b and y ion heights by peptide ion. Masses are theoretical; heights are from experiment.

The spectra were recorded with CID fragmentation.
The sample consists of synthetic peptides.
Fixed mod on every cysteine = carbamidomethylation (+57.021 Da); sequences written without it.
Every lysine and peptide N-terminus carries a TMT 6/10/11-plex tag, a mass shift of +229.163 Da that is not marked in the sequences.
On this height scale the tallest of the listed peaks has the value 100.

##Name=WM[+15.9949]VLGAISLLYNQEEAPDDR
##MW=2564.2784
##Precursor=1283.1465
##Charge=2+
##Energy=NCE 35
#M/Z  RelativeIntensity  ion
416.25  30  b1+
502.23  40  y4+
563.28  20  b2+
573.26  50  y5+
662.35  30  b3+
675.30  10  y11++
702.31  30  y6+
775.44  40  b4+
831.35  20  y7+
832.46  30  b5+
903.50  60  b6+
952.47  70  y17++
959.41  20  y8+
1016.58  60  b7+
1073.45  50  y9+
1075.53  10  y19++
1103.61  30  b8+
1216.70  40  b9+
1236.51  90  y10+
1329.78  30  b10+
1349.60  50  y11+
1462.68  30  y12+
1492.84  10  b11+
1549.71  100  y13+
1606.89  10  b12+
1662.80  40  y14+
1733.83  20  y15+
1734.95  40  b13+
1790.86  70  y16+
1903.94  30  y17+
1993.03  10  b15+

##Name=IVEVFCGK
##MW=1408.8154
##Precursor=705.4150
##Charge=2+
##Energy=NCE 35
#M/Z  RelativeIntensity  ion
343.25  48  b1+
376.28  11  y1+
433.30  27  y2+
442.32  30  b2+
534.29  2  y7++
571.37  82  b3+
593.33  44  y3+
670.43  58  b4+
740.40  87  y4+
817.50  30  b5+
839.46  65  y5+
968.51  63  y6+
977.53  16  b6+
1034.55  8  b7+
1067.58  100  y7+

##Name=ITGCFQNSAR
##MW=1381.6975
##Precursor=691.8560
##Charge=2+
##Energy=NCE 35
#M/Z  RelativeIntensity  ion
333.19  8  y3+
343.25  38  b1+
444.30  15  b2+
661.35  62  b4+
722.36  8  y6+
808.42  23  b5+
882.39  8  y7+
936.48  31  b6+
939.41  31  y8+
1040.46  100  y9+
1050.52  15  b7+
1137.56  15  b8+
1208.59  23  b9+

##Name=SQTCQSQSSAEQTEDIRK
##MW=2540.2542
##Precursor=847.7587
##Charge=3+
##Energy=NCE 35
#M/Z  RelativeIntensity  ion
266.69  4  y2++
317.20  7  b1+
323.23  100  y3++
376.28  24  y1+
380.75  13  y4++
445.26  11  b2+
532.38  5  y2+
546.31  15  b3+
559.82  36  y7++
624.34  9  y8++
645.46  27  y3+
659.86  7  y9++
703.38  20  y10++
706.34  16  b4+
746.89  11  y11++
760.49  15  y4+
810.92  22  y12++
834.40  13  b5+
854.44  7  y13++
889.53  7  y5+
918.47  13  y14++
921.43  13  b6+
990.58  9  y6+
998.48  20  y15++
1049.49  47  b7+
1083.50  18  b17++
1113.04  18  y17++
1118.64  9  y7+
1136.52  15  b8+
1223.55  9  b9+
1247.68  5  y8+
1294.59  9  b10+
1318.72  5  y9+
1405.75  7  y10+
1423.63  22  b11+
1492.78  4  y11+
1551.69  4  b12+
1781.78  7  b14+
1896.81  35  b15+